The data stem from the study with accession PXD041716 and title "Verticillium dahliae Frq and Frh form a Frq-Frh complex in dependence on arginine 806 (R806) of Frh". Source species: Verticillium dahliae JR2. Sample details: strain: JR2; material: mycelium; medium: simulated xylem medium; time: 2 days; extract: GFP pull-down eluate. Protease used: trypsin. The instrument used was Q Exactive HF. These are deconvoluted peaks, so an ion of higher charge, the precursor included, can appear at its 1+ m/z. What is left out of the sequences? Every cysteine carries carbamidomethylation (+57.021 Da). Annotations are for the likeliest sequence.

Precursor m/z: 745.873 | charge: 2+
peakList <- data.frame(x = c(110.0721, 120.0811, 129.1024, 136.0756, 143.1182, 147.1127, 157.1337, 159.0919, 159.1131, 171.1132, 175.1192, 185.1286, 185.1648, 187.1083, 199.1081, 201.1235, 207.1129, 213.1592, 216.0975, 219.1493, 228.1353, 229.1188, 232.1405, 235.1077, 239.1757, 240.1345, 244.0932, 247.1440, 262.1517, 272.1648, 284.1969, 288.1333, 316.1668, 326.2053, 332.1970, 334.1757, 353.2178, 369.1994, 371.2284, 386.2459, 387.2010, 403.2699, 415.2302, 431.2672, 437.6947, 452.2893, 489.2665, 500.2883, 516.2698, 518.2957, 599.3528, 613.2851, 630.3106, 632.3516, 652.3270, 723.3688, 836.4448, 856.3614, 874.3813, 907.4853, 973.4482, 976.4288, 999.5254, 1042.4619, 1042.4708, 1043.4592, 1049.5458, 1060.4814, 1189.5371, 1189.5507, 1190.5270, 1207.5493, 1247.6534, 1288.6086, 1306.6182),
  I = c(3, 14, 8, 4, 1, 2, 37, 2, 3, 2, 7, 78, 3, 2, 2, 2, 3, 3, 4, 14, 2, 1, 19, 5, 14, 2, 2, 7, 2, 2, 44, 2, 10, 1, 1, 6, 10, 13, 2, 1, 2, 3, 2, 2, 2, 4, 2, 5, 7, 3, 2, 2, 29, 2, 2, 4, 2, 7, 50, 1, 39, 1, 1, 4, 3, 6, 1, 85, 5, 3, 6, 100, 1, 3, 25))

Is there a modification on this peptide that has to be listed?
No reportable modification.

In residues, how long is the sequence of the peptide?
Length: 13 residues.

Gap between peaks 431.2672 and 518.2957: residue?
Spacing 87.0285 -> serine (S), residue mass 87.0320.

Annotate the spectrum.
110.0721 is H immonium; 120.0811 is F immonium; 157.1337 is a2; 159.1131 is int(SV-CO); 175.1192 is y1; 185.1286 is b2; 185.1648 is int(LV-CO); 187.1083 is int(SV); 201.1235 is int(VE-CO); 207.1129 is int(FS-CO); 213.1592 is int(LV); 219.1493 is int(VF-CO); 229.1188 is int(VE); 232.1405 is y2; 235.1077 is int(FS); 247.1440 is int(VF); 284.1969 is b3; 316.1668 is int(VFS-H2O); 334.1757 is int(VFS); 369.1994 is y3; 403.2699 is a4; 431.2672 is b4; 437.6947 is y7^2; 500.2883 is b5-H2O; 516.2698 is y4; 518.2957 is b5; 599.3528 is b6-H2O; 613.2851 is y5-NH3; 630.3106 is y5; 874.3813 is y7; 973.4482 is y8; 1042.4708 is y9-H2O; 1043.4592 is y9-NH3; 1060.4814 is y9; 1189.5371 is y10-H2O; 1190.5270 is y10-NH3; 1207.5493 is y10; 1288.6086 is y11-H2O; 1306.6182 is y11

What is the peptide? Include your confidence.
#1 ALVFSVEDNFHGR (high)

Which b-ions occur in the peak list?
b2, b3, b4 and b5.

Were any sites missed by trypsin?
It has none.

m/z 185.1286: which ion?
Identity of m/z 185.1286: b2 - the first 2 residues (AL), charge 1+.

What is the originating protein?
Ornithine aminotransferase (BJF96_g1823, A0A2J8F4Y4), residues 152 to 164.